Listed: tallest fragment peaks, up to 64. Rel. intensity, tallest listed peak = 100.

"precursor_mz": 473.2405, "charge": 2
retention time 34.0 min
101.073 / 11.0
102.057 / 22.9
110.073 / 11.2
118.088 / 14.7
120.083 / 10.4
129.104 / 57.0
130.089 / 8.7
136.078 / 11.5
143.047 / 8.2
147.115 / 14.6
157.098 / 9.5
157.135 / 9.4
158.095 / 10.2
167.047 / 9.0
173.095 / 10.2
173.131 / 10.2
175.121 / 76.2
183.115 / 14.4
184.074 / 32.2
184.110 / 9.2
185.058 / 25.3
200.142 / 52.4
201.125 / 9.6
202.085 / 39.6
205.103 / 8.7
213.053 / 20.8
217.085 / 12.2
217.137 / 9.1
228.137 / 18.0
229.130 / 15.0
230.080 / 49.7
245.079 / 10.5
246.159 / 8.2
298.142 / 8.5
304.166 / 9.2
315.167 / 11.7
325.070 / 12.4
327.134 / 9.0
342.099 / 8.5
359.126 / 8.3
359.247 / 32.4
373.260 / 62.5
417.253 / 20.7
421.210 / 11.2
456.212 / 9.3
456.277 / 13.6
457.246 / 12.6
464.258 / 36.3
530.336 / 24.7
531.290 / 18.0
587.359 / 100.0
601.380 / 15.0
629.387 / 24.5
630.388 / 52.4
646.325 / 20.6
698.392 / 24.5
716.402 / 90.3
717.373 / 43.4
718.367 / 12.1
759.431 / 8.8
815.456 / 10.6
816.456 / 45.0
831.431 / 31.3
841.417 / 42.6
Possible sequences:
#1 NDEDVRVV, 99%
PTMs: none | Elemental formula: C38H64N12O16 | Calculated monoisotopic mass: 944.4563 Da | Error: +10.7 ppm | Matched intensity: 32% | Bond coverage: 5 of 7 | Neutral mass: 944.466 Da | Order not fixed by the main ion series: D4-V5, R6-V7
Annotation: E immonium = 102.057, y1 = 118.088, a2 = 202.085, b2-NH3 = 213.053, b2 = 230.080, b3-NH3 = 342.099, b3 = 359.126, y3 = 373.260, y5 = 587.359, y6-H2O = 698.392, y6 = 716.402, y7 = 831.431

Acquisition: Cells lysed in 8 M urea by bead beating, reduced (DTT), alkylated (chloroacetamide), trypsin digested, desalted; nanoLC C18 50 min gradient on Q Exactive HF-X, DDA, HCD, positive mode, label-free quantification. Sample details: material: bacterial cells; medium: meat simulation medium; time: exponential growth phase. Enzyme used for proteolysis: trypsin. Acquired on Q Exactive HF-X with HCD.